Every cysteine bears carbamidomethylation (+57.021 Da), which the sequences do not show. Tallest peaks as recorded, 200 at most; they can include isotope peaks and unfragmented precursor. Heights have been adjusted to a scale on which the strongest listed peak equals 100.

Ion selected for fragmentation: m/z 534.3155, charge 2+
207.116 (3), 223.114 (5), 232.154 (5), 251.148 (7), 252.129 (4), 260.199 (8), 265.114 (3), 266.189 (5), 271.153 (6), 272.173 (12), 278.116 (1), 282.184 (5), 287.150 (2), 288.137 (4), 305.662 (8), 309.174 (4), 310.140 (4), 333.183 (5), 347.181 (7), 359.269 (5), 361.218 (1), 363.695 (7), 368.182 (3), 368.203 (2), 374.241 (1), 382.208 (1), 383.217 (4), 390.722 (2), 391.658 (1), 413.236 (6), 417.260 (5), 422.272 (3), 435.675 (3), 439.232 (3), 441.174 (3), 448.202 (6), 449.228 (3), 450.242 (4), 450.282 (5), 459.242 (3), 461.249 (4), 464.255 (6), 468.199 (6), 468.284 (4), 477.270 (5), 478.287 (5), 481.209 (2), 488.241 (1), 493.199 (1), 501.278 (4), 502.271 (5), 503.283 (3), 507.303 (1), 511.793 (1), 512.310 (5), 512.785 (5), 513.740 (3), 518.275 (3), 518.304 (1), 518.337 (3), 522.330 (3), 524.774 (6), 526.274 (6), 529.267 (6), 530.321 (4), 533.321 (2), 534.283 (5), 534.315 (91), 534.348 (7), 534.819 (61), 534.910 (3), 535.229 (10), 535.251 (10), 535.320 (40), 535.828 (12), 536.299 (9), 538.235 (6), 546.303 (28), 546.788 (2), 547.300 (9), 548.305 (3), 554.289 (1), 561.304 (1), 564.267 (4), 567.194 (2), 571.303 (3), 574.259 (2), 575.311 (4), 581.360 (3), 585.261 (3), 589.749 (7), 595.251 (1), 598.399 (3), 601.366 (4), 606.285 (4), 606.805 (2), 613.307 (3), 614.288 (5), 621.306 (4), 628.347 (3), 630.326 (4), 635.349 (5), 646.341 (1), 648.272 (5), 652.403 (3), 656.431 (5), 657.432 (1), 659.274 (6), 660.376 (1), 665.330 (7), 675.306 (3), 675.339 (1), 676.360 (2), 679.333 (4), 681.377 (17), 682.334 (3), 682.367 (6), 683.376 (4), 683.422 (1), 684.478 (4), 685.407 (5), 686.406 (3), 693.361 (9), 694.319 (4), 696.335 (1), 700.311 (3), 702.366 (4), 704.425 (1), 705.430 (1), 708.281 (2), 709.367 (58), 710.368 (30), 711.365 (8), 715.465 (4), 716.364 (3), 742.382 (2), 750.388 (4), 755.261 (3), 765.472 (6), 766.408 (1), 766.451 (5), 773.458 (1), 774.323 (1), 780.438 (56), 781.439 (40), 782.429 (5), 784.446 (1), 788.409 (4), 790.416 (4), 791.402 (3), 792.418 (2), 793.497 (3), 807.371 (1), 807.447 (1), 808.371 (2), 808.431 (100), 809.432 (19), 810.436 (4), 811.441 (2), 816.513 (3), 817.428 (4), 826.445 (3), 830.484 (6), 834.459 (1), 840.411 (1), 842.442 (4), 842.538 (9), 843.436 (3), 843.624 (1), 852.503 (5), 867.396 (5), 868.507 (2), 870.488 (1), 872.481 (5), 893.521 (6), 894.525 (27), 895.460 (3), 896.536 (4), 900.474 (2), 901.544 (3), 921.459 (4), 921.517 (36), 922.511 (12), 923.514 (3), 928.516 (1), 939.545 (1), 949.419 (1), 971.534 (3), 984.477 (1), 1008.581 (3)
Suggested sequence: FRLEYVIK (90%)
PTMs: none; Calculated monoisotopic mass: 1066.6175 Da; Precursor mass error: -1.0 ppm; Share of listed intensity explained: 44%; Bond coverage: 5 of 7; Precursor neutral mass: 1066.616 Da
Matched peaks:
260.199 y2
359.269 y3
522.330 y4
417.260 b3
546.303 b4
709.367 b5
808.431 b6
921.517 b7
287.150 b2-NH3
790.416 b6-H2O
791.402 b6-NH3
780.438 a6
893.521 a7
534.315 p++
534.819 p++ isotope
710.368 b5 isotope
711.365 b5 2nd isotope
781.439 a6 isotope
809.432 b6 isotope
810.436 b6 2nd isotope
811.441 b6 3rd isotope

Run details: The sample material stems from Flavobacterium sp. F52. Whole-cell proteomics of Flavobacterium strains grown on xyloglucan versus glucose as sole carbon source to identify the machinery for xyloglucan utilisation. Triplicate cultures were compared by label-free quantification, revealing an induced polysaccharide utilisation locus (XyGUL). Digest: trypsin. These spectra were measured on Orbitrap Fusion.